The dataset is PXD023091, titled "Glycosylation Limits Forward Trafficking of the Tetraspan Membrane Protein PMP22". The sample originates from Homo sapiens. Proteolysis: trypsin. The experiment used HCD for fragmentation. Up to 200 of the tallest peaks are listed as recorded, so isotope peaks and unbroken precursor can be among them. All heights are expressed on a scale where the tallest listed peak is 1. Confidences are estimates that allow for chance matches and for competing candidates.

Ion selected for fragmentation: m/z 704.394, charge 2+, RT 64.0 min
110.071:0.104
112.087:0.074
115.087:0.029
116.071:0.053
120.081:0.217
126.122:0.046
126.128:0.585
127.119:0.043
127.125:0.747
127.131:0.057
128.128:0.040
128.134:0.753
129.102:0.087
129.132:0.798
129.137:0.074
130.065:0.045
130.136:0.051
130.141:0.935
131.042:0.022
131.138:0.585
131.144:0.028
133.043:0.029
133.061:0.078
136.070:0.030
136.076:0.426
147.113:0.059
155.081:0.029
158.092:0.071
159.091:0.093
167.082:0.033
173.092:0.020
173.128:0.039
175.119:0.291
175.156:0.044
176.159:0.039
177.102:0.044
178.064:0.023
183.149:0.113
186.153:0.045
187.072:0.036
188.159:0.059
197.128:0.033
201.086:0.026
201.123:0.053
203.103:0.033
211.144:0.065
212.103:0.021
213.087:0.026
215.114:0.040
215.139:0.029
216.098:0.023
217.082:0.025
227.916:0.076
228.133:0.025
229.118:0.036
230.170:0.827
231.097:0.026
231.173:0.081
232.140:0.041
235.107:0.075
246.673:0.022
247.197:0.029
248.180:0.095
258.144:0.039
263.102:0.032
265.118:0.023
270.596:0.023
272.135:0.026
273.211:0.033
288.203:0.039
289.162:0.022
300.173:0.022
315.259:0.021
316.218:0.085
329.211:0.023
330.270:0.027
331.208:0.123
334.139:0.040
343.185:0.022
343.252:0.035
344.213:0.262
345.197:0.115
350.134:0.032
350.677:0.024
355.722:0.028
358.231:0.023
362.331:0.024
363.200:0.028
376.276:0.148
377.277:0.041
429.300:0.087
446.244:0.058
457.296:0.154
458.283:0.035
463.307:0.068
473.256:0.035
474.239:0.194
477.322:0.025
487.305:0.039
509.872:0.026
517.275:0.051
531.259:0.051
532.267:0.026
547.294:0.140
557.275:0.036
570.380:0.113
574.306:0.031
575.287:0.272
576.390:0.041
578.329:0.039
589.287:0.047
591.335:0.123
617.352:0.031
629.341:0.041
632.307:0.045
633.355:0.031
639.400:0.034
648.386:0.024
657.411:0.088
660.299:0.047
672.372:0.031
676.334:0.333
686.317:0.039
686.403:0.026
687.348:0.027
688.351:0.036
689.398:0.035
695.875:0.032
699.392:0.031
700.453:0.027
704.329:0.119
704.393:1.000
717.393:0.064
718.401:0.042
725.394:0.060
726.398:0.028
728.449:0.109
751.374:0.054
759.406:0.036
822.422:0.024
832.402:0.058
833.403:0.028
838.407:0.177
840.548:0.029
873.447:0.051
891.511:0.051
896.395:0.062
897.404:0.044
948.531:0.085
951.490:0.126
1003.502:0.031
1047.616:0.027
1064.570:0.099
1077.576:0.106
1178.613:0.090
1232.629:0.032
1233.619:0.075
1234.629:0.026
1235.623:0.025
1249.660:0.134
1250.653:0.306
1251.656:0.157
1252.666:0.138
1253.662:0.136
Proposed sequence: [TMT6plex]-NLLSAYGEVGR
Confidence: 0.99
Chemical formula: C59[13C]4H103N16[15N]O19
Calculated mass: 1406.7721 Da
Bond coverage: 10 of 10
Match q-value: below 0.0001
Source protein: Activator of basal transcription 1 (ABT1, Q9ULW3)
Position in protein: 64-74
Taxon: Homo sapiens
Precursor neutral mass: 1406.773 Da
Marked peaks: immonium R-NH3 at 112.087, tag reporter at 126.122, tag reporter at 126.128, tag reporter at 127.119, tag reporter at 127.125, tag reporter at 127.131, tag reporter at 128.128, tag reporter at 128.134, tag reporter at 129.132, tag reporter at 129.137, tag reporter at 130.136, tag reporter at 130.141, tag reporter at 131.138, tag reporter at 131.144, immonium Y at 136.076, y1-NH3 at 158.092, y1 at 175.119, y2-NH3 at 215.114, tag ion at 230.170, tag ion isotope at 231.173, y2 at 232.140, a1 at 316.218, y3 at 331.208, b1 at 344.213, internal YGE at 350.134, a2 at 429.300, b2 at 457.296, y5 at 517.275, b3 at 570.380, b4-H2O at 639.400, b4 at 657.411, prec-NH3^2 at 695.875, a5 at 700.453, prec^2 at 704.393, b5 at 728.449, y7 at 751.374, y8 at 838.407, b6 at 891.511, b7 at 948.531, y9 at 951.490, y10 at 1064.570, b8 at 1077.576